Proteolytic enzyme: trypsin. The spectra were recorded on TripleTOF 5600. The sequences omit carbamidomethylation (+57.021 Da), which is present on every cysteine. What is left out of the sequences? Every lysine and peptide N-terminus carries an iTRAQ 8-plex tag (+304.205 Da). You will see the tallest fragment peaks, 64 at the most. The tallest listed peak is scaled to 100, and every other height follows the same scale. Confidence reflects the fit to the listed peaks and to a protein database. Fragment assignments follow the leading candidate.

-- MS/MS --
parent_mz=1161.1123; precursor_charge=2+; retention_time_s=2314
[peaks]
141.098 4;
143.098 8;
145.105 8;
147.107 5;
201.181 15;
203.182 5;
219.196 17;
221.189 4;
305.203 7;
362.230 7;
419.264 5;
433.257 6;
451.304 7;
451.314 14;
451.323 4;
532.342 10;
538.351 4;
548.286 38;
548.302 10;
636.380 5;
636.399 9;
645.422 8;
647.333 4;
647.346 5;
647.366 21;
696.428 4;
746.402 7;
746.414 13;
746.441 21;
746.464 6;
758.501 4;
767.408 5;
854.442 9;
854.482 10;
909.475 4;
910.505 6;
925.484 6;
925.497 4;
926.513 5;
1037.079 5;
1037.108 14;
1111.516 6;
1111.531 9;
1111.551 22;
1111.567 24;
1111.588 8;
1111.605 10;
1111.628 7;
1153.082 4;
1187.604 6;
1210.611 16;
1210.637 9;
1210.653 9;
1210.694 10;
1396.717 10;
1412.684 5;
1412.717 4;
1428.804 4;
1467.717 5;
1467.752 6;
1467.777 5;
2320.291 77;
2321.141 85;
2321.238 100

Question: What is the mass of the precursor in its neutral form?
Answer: The neutral mass is 2320.210 Da, from (m/z − 1.00728) × 2.

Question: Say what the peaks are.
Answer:
- y1, 451.314
- y3, 636.399
- y5, 854.482
- y6, 925.497
- y7, 1111.588
- y8, 1210.653
- y10, 1412.717
- b1, 362.230
- b3, 548.302
- b4, 647.366
- b5, 746.441
- b8, 1111.551
- b9, 1210.637
- b10, 1396.717
- b11, 1467.752

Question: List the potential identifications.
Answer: GADVVYSDVWASMGQK (prob. 99%)

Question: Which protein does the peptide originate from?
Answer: ornithine carbamoyltransferase (Ahy_B06g086135, A0A444YWV9), residues 349 to 364.

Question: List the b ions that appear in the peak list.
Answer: b1, b3, b4, b5, b8, b9, b10 and b11.